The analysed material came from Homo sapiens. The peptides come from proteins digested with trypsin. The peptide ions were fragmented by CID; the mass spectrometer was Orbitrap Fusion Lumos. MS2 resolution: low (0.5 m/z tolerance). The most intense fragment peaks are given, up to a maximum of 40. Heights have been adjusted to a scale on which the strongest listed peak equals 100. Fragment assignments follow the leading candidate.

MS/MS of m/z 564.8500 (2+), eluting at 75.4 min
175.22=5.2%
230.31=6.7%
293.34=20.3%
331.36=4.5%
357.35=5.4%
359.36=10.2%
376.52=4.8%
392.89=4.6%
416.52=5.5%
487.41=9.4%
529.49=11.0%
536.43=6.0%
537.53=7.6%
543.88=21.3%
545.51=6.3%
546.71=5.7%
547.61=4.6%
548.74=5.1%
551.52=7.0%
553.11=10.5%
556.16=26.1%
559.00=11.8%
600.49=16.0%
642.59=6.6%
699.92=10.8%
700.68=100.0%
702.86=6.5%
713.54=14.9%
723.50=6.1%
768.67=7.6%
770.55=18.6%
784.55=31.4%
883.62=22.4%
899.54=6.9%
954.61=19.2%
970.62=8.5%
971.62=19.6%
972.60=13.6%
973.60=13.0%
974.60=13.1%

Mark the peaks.
y1 +R: 175.22
y5: 529.49
y6 +I: 642.59
y7 +Q: 770.55
b1 +(tmt)-E: 359.36
b2 +Q: 487.41
b3 +I: 600.49
b4 +L: 713.54
b5 +A: 784.55
b6 +V: 883.62
b7 +A: 954.61
a1: 331.36
p-H2O++: 556.16

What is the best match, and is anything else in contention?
{"(tmt)-EQILAVAR": "high, 99%"}